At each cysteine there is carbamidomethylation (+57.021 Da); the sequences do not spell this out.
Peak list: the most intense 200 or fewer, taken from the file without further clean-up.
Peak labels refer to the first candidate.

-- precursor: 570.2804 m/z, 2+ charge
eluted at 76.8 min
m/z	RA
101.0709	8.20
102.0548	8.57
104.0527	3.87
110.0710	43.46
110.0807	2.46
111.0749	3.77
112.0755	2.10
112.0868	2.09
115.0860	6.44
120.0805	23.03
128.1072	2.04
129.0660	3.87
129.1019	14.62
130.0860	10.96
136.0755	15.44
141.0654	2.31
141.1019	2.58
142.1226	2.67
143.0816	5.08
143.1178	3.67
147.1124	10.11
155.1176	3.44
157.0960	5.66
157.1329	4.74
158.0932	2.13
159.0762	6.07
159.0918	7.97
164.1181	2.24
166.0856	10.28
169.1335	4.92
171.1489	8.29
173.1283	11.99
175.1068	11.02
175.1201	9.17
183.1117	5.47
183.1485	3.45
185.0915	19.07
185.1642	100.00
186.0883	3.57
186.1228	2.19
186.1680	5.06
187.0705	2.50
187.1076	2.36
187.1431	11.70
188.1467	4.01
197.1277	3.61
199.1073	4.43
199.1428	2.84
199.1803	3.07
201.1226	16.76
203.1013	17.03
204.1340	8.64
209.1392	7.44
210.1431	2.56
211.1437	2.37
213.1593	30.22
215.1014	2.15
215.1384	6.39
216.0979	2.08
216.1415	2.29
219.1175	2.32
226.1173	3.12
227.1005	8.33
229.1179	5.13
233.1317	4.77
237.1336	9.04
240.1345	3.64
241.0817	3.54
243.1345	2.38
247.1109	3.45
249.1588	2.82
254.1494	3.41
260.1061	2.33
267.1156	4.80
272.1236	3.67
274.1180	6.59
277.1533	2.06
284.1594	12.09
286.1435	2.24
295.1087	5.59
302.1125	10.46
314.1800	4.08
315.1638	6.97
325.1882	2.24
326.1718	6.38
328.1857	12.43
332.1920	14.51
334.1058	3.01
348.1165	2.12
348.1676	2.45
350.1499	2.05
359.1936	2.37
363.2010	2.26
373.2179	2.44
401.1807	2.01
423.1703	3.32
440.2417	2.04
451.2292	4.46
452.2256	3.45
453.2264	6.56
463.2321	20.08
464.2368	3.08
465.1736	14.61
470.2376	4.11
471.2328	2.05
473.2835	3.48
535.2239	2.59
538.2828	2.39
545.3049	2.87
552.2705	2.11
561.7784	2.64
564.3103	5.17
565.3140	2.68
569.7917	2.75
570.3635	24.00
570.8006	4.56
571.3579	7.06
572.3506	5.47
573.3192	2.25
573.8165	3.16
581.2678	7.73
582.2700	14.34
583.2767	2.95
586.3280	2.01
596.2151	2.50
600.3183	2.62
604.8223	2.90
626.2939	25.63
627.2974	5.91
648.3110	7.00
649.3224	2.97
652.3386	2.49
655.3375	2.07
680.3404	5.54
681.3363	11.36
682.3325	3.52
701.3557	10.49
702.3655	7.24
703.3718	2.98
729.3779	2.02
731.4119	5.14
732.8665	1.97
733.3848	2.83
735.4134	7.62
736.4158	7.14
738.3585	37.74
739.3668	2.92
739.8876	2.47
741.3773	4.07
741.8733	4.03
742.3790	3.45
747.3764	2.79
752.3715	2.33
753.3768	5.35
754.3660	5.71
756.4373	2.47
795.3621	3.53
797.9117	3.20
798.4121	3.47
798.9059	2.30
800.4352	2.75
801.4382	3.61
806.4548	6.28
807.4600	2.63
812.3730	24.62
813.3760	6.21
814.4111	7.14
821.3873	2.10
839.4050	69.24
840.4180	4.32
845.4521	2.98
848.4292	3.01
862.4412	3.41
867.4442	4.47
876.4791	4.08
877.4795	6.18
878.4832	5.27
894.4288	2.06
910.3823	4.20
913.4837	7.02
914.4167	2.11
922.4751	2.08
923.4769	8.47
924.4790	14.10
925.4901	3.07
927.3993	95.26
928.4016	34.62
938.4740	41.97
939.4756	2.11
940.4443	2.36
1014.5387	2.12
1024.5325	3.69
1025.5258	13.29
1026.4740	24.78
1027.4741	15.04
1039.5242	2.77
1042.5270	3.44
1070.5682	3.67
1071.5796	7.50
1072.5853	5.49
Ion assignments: 101.0709 -> imm Q; 104.0527 -> imm M; 129.1019 -> y1-H2O; 130.0860 -> y1-NH3; 136.0755 -> imm Y; 147.1124 -> y1; 159.0918 -> imm W; 185.1642 -> a2; 186.1228 -> y2-H2O; 186.1680 -> a2+i; 187.1076 -> y2-NH3; 204.1340 -> y2; 213.1593 -> b2; 314.1800 -> y3-H2O; 315.1638 -> y3-NH3; 328.1857 -> b3; 332.1920 -> y3; 401.1807 -> int(VDW); 423.1703 -> int(YMQ); 463.2321 -> y4; 464.2368 -> y4+i; 465.1736 -> int(DWY); 596.2151 -> int(DWYM); 626.2939 -> y5; 627.2974 -> y5+i; 812.3730 -> y6; 813.3760 -> y6+i; 910.3823 -> y7-NH3; 927.3993 -> y7; 928.4016 -> y7+i; 1026.4740 -> y8; 1027.4741 -> y8+i
Call: IVDWYMQGK
Confidence: almost certain
Molecular formula: C53H78N12O14S | Intensity explained: 35% | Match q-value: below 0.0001 | Observed mass: 1138.546 Da
Likely co-fragmented peptide: HVESQVLGDTHGNVVHLFER/4 at m/z 569.04, with 175.1201 -> y1; 237.1336 -> b2; 451.2292 -> y3; 564.3103 -> y4; 581.2678 -> b5; 800.4352 -> y6; 1070.5682 -> y9

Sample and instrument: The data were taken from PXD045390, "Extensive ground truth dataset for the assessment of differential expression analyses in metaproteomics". Cleavage enzyme: trypsin. The measurements used Orbitrap Exploris 480 as the mass spectrometer and HCD for fragmentation.